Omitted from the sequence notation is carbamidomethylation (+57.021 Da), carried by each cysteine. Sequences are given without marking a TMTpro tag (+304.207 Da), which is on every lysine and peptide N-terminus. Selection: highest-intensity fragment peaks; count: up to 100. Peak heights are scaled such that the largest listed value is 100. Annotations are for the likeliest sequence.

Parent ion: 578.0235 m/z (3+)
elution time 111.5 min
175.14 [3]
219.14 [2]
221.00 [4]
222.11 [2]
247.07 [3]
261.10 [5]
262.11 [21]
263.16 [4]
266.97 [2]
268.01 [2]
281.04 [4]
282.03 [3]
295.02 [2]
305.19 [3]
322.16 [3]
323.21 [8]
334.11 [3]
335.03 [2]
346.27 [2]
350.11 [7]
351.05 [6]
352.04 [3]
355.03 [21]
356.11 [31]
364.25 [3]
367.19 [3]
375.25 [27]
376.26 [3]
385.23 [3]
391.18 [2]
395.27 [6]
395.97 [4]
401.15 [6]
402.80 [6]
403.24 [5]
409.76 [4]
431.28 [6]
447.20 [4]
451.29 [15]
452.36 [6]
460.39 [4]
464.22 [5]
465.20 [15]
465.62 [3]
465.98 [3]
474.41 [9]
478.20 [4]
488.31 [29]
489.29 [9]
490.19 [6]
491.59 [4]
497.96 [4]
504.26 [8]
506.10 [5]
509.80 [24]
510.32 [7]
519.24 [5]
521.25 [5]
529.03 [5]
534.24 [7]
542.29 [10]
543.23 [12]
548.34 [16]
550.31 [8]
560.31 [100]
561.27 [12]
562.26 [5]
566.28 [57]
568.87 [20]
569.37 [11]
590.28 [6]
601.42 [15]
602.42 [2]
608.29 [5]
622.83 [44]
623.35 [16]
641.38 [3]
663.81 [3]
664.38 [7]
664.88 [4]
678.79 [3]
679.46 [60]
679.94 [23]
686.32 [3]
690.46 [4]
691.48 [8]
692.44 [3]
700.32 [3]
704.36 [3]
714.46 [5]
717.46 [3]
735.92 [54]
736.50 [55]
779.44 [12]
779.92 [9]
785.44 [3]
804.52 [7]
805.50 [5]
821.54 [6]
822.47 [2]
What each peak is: 175.14 = y1 +R, 262.11 = y2 +S, 375.25 = y3 +L, 488.31 = y4 +L, 601.42 = y5 +L, 714.46 = y6 +L, 785.44 = y7 +A, 717.46 = b4, 474.41 = b6++ +TE, 509.80 = b7++ +A, 566.28 = b8++ +L, 623.35 = b9++ +L, 735.92 = b11++ +LL, 779.44 = b12++ +S, 602.42 = y5 M+1
Interpretation: AIDLTEALLLLSR [high, 90%]
PTMs: only the fixed ones
Molecular formula: C72[13C]7H139N17[15N]2O23
Mass error: +1.2 ppm
Explained intensity: 27%
Bond coverage: 8 of 12
Residues whose order the peaks leave open: A1-L4, T5-E6

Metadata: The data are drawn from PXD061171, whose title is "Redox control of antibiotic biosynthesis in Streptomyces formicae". Material from Streptomyces formicae was analysed. Experimental condition: material: whole-cell biomass; medium: SFM agar; time: 5 days growth. The peptides result from digestion with trypsin. The instrument was Orbitrap Eclipse, and the fragmentation method was CID. Fragment m/z values are accurate only to about 0.5.